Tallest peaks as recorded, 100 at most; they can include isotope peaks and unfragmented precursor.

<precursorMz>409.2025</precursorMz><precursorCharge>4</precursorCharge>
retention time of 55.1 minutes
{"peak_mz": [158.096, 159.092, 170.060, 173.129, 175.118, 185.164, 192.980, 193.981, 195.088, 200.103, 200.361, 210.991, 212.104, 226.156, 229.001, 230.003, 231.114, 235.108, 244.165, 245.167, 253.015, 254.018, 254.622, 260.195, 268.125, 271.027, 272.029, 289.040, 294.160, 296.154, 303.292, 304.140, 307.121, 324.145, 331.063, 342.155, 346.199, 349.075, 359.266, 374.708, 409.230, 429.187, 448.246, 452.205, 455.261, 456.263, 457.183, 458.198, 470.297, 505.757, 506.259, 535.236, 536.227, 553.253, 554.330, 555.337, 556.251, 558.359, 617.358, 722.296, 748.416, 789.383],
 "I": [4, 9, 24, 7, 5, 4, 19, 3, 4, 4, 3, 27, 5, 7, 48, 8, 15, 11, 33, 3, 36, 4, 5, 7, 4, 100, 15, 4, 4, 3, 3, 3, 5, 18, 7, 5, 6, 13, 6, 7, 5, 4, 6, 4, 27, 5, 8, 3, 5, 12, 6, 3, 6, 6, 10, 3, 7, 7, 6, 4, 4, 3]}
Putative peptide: WHQTADFGHVPNPK (99%)
Modified residues: none
Chemical formula: C75H104N22O20
Calculated mass: 1632.7797 Da
Error: +0.7 ppm
Intensity explained: 31%
Cleavages seen: 10 of 13
Source protein: Sialate O-acetylesterase (Siae, P70665)
Peaks accounted for: 244.165 y2+ | 455.261 y4+ | 554.330 y5+ | 346.199 y6++ | 748.416 y7+ | 374.708 y7++ | 448.246 y8++ | 505.757 y9++ | 324.145 b2+ | 452.205 b3+ | 553.253 b4+ | 226.156 y2-H2O+ | 535.236 b4-H2O+ | 536.227 b4-NH3+ | 268.125 b4-H2O++ | 304.140 b5-NH3++ | 722.296 b6-NH3+ | 296.154 a2+ | 342.155 internal FGH | 457.183 internal DFGH | 159.092 imm W | 245.167 y2+ iso1 | 456.263 y4+ iso1 | 506.259 y9++ iso1 | 555.337 y5+ iso1

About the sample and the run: Taxon: Mus musculus. The enzyme used for digestion was trypsin. Precursors were fragmented using HCD; instrument: Orbitrap Exploris 480.